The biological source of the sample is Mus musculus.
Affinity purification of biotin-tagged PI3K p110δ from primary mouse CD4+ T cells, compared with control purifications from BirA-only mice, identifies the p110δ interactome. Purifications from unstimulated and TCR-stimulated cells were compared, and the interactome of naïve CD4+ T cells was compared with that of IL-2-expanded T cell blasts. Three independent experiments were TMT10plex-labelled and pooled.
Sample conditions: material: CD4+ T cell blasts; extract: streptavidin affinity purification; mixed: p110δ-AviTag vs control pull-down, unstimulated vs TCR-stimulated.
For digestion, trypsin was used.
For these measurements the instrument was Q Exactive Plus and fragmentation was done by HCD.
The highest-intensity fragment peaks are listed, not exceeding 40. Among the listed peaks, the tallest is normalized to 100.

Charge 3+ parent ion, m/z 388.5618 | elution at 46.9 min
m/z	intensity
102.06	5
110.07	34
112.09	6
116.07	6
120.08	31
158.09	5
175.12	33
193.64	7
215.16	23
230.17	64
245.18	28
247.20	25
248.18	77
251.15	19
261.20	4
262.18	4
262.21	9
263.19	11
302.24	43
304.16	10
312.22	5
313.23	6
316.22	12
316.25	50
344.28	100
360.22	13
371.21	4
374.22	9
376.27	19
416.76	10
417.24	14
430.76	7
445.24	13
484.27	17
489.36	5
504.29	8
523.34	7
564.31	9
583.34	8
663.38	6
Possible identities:
- (tmt)-RDVFLER [0.99]
Modifications: a TMT 6/10/11-plex tag on the N-terminus
Chemical formula: C49[13C]4H87N14[15N]O14
Calculated monoisotopic mass: 1162.6661 Da
Precursor mass error: -2.2 ppm
Matched intensity: 33%
Cleavages seen: 6 of 6
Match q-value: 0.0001
Species: Mus musculus
Interpreted peaks: 175.12 y1, 304.16 y2, 417.24 y3, 564.31 y4, 663.38 y5, 193.64 b1++, 251.15 b2++, 374.22 b4++, 430.76 b5++, 158.09 y1-NH3, 484.27 b2-NH3, 583.34 b3-NH3, 102.06 imm(E), 112.09 imm(R-NH3), 120.08 imm(F), 230.17 tag ion